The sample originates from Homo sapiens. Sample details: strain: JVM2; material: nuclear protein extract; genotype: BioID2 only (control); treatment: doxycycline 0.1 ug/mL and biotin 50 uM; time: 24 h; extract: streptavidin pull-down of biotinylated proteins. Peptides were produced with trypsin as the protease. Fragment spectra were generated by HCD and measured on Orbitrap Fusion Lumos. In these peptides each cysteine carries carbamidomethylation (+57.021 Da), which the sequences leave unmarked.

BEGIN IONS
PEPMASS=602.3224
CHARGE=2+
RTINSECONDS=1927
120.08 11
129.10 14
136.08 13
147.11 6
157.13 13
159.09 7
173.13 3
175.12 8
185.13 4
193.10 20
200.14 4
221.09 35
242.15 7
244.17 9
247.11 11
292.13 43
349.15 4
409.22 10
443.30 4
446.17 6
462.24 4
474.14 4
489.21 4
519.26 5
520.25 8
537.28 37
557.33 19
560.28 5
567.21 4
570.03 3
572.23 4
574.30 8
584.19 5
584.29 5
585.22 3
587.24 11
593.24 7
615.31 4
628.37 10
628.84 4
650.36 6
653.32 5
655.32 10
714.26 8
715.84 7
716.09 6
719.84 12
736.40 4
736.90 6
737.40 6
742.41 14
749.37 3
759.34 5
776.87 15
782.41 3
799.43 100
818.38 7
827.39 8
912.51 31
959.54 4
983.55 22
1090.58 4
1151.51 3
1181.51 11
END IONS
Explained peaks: 129.10 (y1-H2O+); 136.08 (Y immonium); 147.11 (y1+); 157.13 (int AI-CO); 185.13 (int AI); 193.10 (a2+); 200.14 (y2-H2O+); 221.09 (b2+); 242.15 (int AIG); 292.13 (b3+); 462.24 (b5+); 557.33 (y5+); 628.37 (y6+); 742.41 (y7+); 782.41 (y8-NH3+); 799.43 (y8+); 912.51 (y9+); 983.55 (y10+)
Possible peptides:
#1 GYAIGNAPELAK	99%
Error: +0.6 ppm
Matched intensity: 53%
Cleavages seen: 7 of 11
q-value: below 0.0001
Protein match: Ubiquitin carboxyl-terminal hydrolase BAP1 (BAP1, Q92560)
Position in protein: 128-139